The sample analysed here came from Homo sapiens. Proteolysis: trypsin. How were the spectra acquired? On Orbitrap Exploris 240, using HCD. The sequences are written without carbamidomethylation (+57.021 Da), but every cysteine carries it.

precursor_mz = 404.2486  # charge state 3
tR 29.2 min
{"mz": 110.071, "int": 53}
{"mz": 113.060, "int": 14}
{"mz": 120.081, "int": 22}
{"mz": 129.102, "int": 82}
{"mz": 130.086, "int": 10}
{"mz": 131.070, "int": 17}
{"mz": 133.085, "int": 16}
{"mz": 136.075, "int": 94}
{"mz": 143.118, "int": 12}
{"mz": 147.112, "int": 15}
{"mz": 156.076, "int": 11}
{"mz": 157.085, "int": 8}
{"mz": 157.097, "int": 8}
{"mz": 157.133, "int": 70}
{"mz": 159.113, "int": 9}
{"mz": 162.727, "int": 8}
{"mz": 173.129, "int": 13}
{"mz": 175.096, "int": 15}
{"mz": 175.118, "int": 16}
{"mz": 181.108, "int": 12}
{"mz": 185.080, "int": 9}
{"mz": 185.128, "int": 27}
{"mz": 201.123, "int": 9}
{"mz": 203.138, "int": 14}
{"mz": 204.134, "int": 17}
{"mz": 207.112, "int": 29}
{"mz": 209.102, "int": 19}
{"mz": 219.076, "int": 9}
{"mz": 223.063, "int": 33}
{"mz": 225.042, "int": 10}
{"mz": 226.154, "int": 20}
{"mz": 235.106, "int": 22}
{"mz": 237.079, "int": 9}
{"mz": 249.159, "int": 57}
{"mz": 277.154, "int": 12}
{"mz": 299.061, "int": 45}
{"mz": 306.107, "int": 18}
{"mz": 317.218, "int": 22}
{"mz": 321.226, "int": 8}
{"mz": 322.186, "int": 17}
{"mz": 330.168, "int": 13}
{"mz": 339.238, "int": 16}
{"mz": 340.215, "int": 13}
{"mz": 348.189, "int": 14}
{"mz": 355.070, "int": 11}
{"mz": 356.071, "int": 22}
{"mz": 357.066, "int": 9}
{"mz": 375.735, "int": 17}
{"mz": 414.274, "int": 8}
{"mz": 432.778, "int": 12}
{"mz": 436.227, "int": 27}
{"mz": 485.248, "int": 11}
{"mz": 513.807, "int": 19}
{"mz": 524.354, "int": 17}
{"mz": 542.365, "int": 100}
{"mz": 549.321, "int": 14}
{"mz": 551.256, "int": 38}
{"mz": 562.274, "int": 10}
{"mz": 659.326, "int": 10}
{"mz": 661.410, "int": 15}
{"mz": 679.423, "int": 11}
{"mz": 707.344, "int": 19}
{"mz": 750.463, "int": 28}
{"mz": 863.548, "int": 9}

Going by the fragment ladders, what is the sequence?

Since the precursor at m/z 404.2486 has charge 3+, its neutral mass is 1209.724 Da.

y ladder, read from the C-terminal end, beginning with water plus a proton (19.018):
y1 147.112: +128.094 = K
y2 204.134: +57.022 = G
y3 317.218: +113.084 = L/I
y5 542.365: +225.147 = a mass that would fit K + P
y6 679.423: +137.058 = H
y7 750.463: +71.040 = A
y8 863.548: +113.085 = L/I
From the last y ion to the whole peptide (MH+): 347.18 = a gap (residues unknown)

Here is the b series, read from the N-terminus and starting from a proton (1.007):
b2 185.128: +184.121 = a mass that would fit A + L/I
b3 348.189: +163.061 = Y

Sequence with mass gaps: {184.121}YLAH{225.147}LGK. Any L could be I.

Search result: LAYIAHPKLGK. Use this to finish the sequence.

LA accounts for the 184.121 gap (calc. 184.121).
PK accounts for the 225.147 gap (calc. 225.148).
Peptide mass: 1209.723 Da (calculated).

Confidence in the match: confident, 99%
Matched peaks: [(110.071, "imm H"), (129.102, "y1-H2O"), (130.086, "y1-NH3"), (136.075, "imm Y"), (147.112, "y1"), (157.133, "a2"), (159.113, "y3^2+"), (185.128, "b2"), (204.134, "y2"), (317.218, "y3"), (322.186, "internal IAH"), (339.238, "internal PKL"), (340.215, "y6^2+"), (348.189, "b3"), (375.735, "y7^2+"), (485.248, "internal YIAH"), (513.807, "y9^2+"), (542.365, "y5"), (549.321, "y10^2+"), (679.423, "y6"), (750.463, "y7"), (863.548, "y8")]